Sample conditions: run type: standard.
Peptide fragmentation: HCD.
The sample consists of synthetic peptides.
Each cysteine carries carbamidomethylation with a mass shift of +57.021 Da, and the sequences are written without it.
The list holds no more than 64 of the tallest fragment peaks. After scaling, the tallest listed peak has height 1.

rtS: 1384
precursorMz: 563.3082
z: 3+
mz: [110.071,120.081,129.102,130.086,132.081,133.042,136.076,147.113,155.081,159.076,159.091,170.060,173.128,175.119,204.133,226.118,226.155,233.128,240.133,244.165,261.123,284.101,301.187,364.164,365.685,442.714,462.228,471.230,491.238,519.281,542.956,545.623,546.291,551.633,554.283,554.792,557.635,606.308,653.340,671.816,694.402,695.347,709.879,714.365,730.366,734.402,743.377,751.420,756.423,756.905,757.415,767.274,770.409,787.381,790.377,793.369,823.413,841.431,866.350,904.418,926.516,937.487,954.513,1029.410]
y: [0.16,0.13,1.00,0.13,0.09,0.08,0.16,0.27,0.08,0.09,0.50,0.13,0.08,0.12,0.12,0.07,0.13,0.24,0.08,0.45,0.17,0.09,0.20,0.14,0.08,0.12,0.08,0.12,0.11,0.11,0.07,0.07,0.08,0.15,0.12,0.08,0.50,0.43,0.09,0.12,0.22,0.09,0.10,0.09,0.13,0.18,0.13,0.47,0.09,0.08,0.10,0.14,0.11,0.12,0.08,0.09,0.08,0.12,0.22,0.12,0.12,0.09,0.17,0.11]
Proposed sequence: WNSRPLSLKSSSTPK (prob. 99%)
Mods: none; Formula: C74H122N22O23; Error: -1.5 ppm; Share of listed intensity explained: 50%; Bond coverage: 8 of 14
Peaks accounted for: y(1) (147.113), y(2) (244.165), y(5) (519.281), y(6) (606.308), y(7) (734.402), y(13)++ (694.402), y(14)++ (751.420), b(7) (841.431), b(8) (954.513), y(1)-H2O (129.102), y(1)-NH3 (130.086), y(2)-H2O (226.155), b(2)-NH3 (284.101), b(7)-H2O (823.413), b(8)-NH3 (937.487), b(13)-NH3++ (714.365), a(8) (926.516), precursor-NH3+++ (557.635), Imm-W (159.091)